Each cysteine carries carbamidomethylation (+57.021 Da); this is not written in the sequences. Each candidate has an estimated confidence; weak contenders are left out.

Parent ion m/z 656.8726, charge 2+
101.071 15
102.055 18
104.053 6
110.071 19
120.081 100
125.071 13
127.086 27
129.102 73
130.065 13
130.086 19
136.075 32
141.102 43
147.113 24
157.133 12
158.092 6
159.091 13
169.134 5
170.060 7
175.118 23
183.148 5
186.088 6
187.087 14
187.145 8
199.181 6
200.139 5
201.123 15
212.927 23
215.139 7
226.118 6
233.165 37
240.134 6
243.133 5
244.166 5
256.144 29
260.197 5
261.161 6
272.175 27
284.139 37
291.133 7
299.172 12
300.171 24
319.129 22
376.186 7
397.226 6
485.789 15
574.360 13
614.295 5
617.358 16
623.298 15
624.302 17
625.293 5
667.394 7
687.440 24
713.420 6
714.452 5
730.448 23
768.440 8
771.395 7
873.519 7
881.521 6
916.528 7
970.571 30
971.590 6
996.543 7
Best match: LWPWIGEK[Carbamyl]IK 50%; else [Carbamyl]-LWPWIGEKIK 35%
The site of the modification is ambiguous.
Taxon: Dreissena polymorpha | Neutral mass: 1311.731 Da
Interpreted peaks (first sequence): [(102.055, "Imm-E"), (129.102, "y1-H2O"), (130.086, "y1-NH3"), (147.113, "y1"), (159.091, "Imm-W"), (260.197, "y2"), (272.175, "a2"), (300.171, "b2"), (397.226, "b3"), (617.358, "y5"), (713.420, "y6-NH3"), (730.448, "y6"), (916.528, "y7"), (996.543, "y8-NH3")]

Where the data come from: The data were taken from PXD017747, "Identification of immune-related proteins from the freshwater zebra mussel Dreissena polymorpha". Source species: Dreissena polymorpha. Proteins were subjected to digestion with trypsin. For these measurements the instrument was Q Exactive HF.